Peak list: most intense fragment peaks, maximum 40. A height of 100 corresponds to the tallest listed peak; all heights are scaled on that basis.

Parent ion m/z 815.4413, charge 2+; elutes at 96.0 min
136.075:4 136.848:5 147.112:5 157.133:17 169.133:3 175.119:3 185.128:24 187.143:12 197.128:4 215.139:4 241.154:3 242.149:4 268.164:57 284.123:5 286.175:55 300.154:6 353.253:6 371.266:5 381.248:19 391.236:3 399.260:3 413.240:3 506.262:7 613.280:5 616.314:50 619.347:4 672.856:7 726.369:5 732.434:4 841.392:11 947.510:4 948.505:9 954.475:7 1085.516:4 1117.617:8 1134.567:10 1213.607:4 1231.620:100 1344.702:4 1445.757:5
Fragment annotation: 147.112 [y1 +K]; 391.236 [y3 +LM]; 506.262 [y4 +D]; 619.347 [y5 +I]; 732.434 [y6 +L]; 948.505 [y8 +SE]; 1134.567 [y10 +GE]; 1231.620 [y11 +P]; 616.314 [y11^2]; 1344.702 [y12 +L]; 672.856 [y12^2]; 1445.757 [y13 +T]; 185.128 [b2 +AI]; 286.175 [b3 +T]; 399.260 [b4 +L]; 1213.607 [y11-18]; 268.164 [b3-18]; 381.248 [b4-18]; 157.133 [a2]; 371.266 [a4]; 187.143 [int(IT-28)]; 197.128 [int(IT-18)]; 215.139 [int(IT)]; 284.123 [int(PGE)]; 613.280 [int(PGESEL)]
First choice: AITLPGESELIDLMK - 99%
Molecular formula: C72H124N16O24S
Calculated mass: 1628.8695 Da
Share of listed intensity explained: 85%
Backbone bonds with an ion: 10 of 14
Protein: Peptidase M1 leukotriene A4 hydrolase/aminopeptidase C-terminal domain-containing protein (AXG93_3102s1340, A0A176W8A8)
Position in protein: 793-807
Measured neutral mass: 1628.868 Da
Residues whose order the peaks leave open: A1-I2, G6-E7, S8-E9, L13-M14

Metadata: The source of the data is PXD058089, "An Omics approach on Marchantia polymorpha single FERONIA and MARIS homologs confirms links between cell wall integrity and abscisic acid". The sample comes from Marchantia polymorpha. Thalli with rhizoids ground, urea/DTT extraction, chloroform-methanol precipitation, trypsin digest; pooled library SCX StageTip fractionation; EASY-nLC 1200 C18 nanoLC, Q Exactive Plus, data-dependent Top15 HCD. Experimental condition: run type: fraction series; material: thallus with rhizoids; pooled conditions: Tak-1, Tak-2, Mpfer-1, Mpmri-1; extract: strong cation exchange fractionation; fraction: SCX fraction 5. Protease used: trypsin. The instrument in this experiment was Q Exactive Plus; ions were fragmented by HCD.